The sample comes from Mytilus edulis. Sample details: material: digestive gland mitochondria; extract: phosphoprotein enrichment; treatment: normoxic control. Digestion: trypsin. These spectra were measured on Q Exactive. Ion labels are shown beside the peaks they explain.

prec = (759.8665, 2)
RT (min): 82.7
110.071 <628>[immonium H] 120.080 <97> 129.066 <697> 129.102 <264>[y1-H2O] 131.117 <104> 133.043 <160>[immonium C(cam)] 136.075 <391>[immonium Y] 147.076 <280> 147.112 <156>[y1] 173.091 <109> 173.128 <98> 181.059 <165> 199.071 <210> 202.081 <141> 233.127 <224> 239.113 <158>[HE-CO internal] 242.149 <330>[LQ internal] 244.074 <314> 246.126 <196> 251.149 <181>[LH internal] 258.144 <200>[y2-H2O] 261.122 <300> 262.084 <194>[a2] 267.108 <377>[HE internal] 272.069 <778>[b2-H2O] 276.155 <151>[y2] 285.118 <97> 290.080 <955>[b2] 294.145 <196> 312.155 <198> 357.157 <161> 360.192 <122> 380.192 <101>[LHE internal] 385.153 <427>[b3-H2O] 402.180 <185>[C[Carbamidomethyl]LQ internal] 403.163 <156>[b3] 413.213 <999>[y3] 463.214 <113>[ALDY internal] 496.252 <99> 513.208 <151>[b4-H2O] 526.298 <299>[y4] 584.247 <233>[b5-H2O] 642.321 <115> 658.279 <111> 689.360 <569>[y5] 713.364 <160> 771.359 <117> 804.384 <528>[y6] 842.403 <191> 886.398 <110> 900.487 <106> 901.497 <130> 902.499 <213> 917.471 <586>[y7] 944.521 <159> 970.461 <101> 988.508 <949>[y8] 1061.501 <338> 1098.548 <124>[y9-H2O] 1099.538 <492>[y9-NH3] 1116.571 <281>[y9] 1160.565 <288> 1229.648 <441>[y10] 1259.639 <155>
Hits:
* EC[Carbamidomethyl]LQALDYLHEK (prob. 0.99)
PTMs: carbamidomethylation on C2; Formula: C66H103N17O22S; Monoisotopic mass: 1517.7184 Da; Intensity explained: 65%; Residues the ladder does not order: E1-C2